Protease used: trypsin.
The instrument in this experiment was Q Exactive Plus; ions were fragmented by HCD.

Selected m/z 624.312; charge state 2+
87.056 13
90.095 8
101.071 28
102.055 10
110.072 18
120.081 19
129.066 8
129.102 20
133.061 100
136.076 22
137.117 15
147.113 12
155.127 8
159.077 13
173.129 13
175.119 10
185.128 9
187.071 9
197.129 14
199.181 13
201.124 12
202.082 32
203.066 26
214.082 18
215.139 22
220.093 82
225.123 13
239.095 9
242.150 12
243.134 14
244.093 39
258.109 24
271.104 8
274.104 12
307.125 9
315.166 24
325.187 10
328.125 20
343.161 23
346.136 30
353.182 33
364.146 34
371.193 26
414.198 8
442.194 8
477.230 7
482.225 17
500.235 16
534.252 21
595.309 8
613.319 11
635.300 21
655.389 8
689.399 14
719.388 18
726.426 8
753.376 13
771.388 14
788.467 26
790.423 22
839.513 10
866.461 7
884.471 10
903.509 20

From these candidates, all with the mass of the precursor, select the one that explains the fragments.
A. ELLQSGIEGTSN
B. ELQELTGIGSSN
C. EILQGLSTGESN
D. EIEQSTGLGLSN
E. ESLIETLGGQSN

Option B: ELQELTGIGSSN.

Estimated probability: 0.99
Ion assignments: 133.06 y1, 220.09 y2, 364.15 y4, 353.18 b3-H2O, 202.08 y2-H2O, 346.14 y4-H2O, 101.07 imm(Q), 371.19 b3, 203.07 y2-NH3, 315.17 GIGS internal, 258.11 QE internal, 215.14 a2, 635.30 y7, 534.25 y6, 482.23 b4-H2O, 500.24 b4, 771.39 b7, 243.13 b2, 225.12 b2-H2O, 159.08 TG internal, 753.38 b7-H2O, 87.06 imm(N), 242.15 LQ internal, 613.32 b5, 102.06 a1, 884.47 b8, 307.13 y3, 595.31 b5-H2O, 477.23 y5, 866.46 b8-H2O